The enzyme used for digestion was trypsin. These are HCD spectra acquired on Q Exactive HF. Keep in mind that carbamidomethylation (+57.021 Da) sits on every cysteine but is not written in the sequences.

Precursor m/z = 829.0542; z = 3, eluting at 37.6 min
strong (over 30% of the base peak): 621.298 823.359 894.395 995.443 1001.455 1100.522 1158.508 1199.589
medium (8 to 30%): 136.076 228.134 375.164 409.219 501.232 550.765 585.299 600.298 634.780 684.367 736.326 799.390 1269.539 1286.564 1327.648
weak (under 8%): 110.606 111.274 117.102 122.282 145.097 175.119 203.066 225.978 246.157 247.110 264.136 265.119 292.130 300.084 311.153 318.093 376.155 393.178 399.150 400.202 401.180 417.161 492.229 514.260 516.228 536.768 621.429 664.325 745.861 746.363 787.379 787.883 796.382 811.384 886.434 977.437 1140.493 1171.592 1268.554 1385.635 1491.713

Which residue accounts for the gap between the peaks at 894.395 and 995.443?
Observed 101.048, residue mass 101.048, matched to threonine (T).

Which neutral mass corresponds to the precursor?
That works out to 2484.141 Da: (m/z − 1.00728) × 3.

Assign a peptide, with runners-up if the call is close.
1. REDLAVDSDVVQYTASDPDYAR (confident, 99%)

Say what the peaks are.
imm(Y) (136.076), y(1) (175.119), internal DS (203.066), internal VQ (228.134), y(2) (246.157), internal YT-H2O (247.110), internal QY-CO (264.136), internal YT (265.119), internal QY (292.130), internal DSD-H2O (300.084), y(5)^2 (311.153), internal DSD (318.093), internal QYT-H2O (375.164), internal QYT (393.178), b(7)^2 (400.202), b(3) (401.180), y(3) (409.219), internal VDSD (417.161), b(9)-H2O^2 (492.229), b(9)^2 (501.232), b(4) (514.260), b(10)^2 (550.765), b(5) (585.299), b(11)^2 (600.298), y(5) (621.298), y(11)-H2O^2 (634.780), b(12)^2 (664.325), b(6) (684.367), y(6) (736.326), b(13)^2 (745.861), b(13)^2 isotope (746.363), b(14)-H2O^2 (787.379), b(14)-H2O^2 isotope (787.883), b(14)^2 (796.382), b(7) (799.390), y(7) (823.359), b(8) (886.434), y(8) (894.395), y(9)-H2O (977.437), y(9) (995.443), b(9) (1001.455), b(10) (1100.522), y(10)-H2O (1140.493), y(10) (1158.508), a(11) (1171.592), b(11) (1199.589), y(11)-H2O (1268.554), y(11)-NH3 (1269.539), y(11) (1286.564), b(12) (1327.648), y(12) (1385.635)

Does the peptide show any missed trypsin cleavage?
Cleavage was missed after R1, for a total of 1.

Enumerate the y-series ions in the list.
y1, y2, y3, y5, y6, y7, y8, y9, y10, y11 and y12.

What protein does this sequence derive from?
Cadherin-1 (LOC118283500, A0A2U9CEH8), residues 615 to 636; the same sequence is also encoded elsewhere (other genes: 1).

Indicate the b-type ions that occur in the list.
b3, b4, b5, b6, b7, b8, b9, b10, b11, b12, b13 and b14.